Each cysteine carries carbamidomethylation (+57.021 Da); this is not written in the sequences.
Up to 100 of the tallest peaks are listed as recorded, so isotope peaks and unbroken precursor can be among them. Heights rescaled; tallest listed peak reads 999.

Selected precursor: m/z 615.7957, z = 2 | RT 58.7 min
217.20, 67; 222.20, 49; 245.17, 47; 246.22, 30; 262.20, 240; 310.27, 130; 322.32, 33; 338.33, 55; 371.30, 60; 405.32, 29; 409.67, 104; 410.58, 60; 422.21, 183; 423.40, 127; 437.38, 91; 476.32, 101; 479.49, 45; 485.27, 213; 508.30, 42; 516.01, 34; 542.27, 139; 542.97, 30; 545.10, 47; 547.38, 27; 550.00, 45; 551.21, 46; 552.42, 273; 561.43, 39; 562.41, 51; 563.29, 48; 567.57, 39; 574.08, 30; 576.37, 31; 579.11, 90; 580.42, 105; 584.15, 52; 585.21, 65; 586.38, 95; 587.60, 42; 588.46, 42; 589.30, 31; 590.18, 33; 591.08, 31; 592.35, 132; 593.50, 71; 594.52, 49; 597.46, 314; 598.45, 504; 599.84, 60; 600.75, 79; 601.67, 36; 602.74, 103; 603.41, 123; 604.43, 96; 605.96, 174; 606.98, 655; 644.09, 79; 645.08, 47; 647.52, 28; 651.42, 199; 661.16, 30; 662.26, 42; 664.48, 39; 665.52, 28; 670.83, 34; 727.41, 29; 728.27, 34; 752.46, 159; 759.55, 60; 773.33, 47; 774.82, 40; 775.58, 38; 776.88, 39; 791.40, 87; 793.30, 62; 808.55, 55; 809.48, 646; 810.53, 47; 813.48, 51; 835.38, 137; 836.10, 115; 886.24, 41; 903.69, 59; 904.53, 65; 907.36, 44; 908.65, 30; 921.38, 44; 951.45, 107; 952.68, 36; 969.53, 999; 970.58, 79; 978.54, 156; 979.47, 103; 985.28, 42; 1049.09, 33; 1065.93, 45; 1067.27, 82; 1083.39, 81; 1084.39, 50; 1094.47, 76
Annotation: [(310.27, "y2"), (552.42, "y4"), (651.42, "y5"), (752.46, "y6"), (809.48, "y7"), (969.53, "y8"), (485.27, "y8²⁺"), (542.27, "y9²⁺"), (262.20, "b2"), (422.21, "b3"), (580.42, "b5"), (951.45, "y8-H2O"), (476.32, "y8-H2O²⁺"), (245.17, "b2-NH3"), (791.40, "b7-NH3"), (904.53, "b8-NH3"), (606.98, "prec-H2O²⁺"), (810.53, "y7 M+1"), (970.58, "y8 M+1")]
Best match: FNCGTVEIYK 0.99
Precursor mass error: +1.5 ppm
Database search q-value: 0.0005
From protein: Peptide-N(4)-(N-acetyl-beta-glucosaminyl)asparagine amidase (PNG1, Q02890)
Stretches of unproven order: E7-I8, Y9-K10

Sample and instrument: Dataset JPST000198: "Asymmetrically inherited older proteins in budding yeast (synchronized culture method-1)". Taxonomy: Saccharomyces cerevisiae. Conditions of this sample: material: mother cells; treatment: alpha-factor synchronization; time: one cell cycle after G1 release; fraction: fraction 10. The proteins underwent trypsin digestion. The instrument used was LTQ Orbitrap. Expect fragment mass errors of up to 0.5 m/z.